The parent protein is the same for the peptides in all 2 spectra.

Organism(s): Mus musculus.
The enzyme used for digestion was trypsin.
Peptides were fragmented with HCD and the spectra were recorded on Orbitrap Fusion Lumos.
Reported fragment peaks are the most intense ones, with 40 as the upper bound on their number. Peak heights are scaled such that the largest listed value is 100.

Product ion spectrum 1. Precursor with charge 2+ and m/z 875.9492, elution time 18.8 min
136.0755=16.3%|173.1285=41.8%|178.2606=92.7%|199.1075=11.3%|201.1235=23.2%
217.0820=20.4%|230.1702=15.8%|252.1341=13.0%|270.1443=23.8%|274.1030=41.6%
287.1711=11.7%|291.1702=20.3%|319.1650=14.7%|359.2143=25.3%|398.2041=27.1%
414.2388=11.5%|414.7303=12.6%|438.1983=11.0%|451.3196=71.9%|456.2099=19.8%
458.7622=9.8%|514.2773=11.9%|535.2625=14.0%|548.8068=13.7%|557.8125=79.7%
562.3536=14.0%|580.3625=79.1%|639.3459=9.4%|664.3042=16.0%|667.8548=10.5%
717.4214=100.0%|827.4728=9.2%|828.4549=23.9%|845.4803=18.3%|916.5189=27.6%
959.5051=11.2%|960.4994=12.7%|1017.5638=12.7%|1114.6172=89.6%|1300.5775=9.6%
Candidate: SLSEGYPTAQHEK(+304.21) - near certain
Fragment assignments: 136.0755 = immonium Y; 173.1285 = a2; 199.1075 = int(PT); 201.1235 = b2; 217.0820 = int(SE); 270.1443 = b3-H2O; 274.1030 = int(SEG); 398.2041 = int(PTAQ); 451.3196 = y1; 456.2099 = b5-H2O; 535.2625 = int(PTAQH); 548.8068 = y7-H2O^2; 557.8125 = y7^2; 562.3536 = y2-H2O; 580.3625 = y2; 639.3459 = y8^2; 664.3042 = int(PTAQHE); 667.8548 = y9^2; 717.4214 = y3; 827.4728 = y4-H2O; 828.4549 = y4-NH3; 845.4803 = y4; 916.5189 = y5; 1017.5638 = y6; 1114.6172 = y7; 1300.5775 = b12

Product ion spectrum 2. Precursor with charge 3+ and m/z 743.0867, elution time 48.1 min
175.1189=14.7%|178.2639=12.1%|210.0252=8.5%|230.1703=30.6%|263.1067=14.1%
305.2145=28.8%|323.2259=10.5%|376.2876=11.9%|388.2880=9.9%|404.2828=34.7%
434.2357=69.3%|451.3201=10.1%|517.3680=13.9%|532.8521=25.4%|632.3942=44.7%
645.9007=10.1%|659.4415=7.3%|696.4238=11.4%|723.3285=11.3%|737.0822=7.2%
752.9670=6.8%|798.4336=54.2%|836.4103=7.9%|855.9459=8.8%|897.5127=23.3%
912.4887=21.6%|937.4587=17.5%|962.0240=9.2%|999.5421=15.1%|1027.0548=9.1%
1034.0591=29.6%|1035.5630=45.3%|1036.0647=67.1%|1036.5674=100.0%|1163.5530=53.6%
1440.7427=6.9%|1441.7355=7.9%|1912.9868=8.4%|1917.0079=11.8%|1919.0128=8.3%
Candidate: (+304.21)-VLDK(+304.21)PETLSSDASTR - near certain
Fragment assignments: 175.1189 = y1; 305.2145 = cleaved tag; 376.2876 = a1; 404.2828 = b1; 434.2357 = y4; 517.3680 = b2; 532.8521 = b4^2; 632.3942 = b3; 645.9007 = b6^2; 696.4238 = b7^2; 723.3285 = y7; 737.0822 = precursor-H2O^3; 752.9670 = b8^2; 798.4336 = y12^2; 836.4103 = y8; 855.9459 = y13^2; 897.5127 = b11^2; 912.4887 = y14^2; 937.4587 = y9; 1163.5530 = y11

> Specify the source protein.
Very long-chain specific acyl-CoA dehydrogenase, mitochondrial (Acadvl, P50544).

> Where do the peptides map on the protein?
VLDKPETLSSDASTR (49-63), SLSEGYPTAQHEK (589-601).

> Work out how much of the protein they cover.
28 of 656 residues (4%).